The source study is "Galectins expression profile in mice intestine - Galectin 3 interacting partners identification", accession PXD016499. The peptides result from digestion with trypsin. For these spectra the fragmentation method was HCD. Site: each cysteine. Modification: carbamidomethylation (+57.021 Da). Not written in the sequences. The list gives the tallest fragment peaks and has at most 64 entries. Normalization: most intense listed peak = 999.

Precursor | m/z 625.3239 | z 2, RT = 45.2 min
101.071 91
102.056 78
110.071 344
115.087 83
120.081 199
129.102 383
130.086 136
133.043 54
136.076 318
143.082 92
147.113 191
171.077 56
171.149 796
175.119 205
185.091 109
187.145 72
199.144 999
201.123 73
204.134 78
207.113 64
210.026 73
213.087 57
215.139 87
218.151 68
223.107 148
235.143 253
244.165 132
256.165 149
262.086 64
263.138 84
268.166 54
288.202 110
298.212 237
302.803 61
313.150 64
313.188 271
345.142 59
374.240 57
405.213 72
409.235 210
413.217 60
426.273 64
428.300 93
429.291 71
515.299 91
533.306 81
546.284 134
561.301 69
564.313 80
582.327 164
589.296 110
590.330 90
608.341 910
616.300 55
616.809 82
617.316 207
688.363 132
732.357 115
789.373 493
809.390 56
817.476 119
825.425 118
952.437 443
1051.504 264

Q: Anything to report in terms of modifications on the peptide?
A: Nope.

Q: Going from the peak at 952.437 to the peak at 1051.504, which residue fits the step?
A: A gap of 99.067 fits valine (V), residue mass 99.068.

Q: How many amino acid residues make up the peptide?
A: Peptide length = 12 residues.

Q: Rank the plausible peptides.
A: VVVYGGEGDNLK (confidence 0.99)

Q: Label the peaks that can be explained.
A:
199.144	b2
171.149	a2
789.373	y8
952.437	y9
129.102	y1-H2O
136.076	Imm-Y
1051.504	y10
298.212	b3
147.113	y1
130.086	y1-NH3
546.284	y5
732.357	y7
616.809	prec-NH3++
102.056	Imm-E
374.240	y3

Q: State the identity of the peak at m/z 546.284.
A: The identity of the m/z 546.284 peak is y5: the last 5 residues (GDNLK), charge 1+.

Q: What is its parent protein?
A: E3 ubiquitin-protein ligase HECTD3 (Hectd3, Q3U487), residues 310 to 321.